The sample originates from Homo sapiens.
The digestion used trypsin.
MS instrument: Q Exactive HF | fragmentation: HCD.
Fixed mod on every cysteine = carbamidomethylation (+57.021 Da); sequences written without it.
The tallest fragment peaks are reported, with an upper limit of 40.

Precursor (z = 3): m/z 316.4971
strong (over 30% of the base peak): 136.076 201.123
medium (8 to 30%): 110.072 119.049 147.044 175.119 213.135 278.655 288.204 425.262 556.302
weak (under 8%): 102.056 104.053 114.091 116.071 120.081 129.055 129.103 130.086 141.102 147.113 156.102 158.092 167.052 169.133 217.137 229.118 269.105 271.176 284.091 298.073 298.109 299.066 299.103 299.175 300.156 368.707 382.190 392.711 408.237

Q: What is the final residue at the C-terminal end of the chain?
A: Arginine [R].

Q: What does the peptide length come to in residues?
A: 7 residues.

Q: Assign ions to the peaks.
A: {"175.119": "y1 +R", "288.204": "y2 +L", "425.262": "y3 +H", "213.135": "y3^2", "556.302": "y4 +M", "278.655": "y4^2", "392.711": "y6^2 +DI", "158.092": "y1-NH3", "271.176": "y2-NH3", "408.237": "y3-NH3", "201.123": "internal-DI-CO", "229.118": "internal-DI", "269.105": "internal-MH", "382.190": "internal-IMH", "104.053": "immonium M", "110.072": "immonium H", "136.076": "immonium Y"}

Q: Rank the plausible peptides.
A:
1) YDIMHLR, confident

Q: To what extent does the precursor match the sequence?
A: The mass error is 0.0 ppm, as the calculated m/z is 316.4971.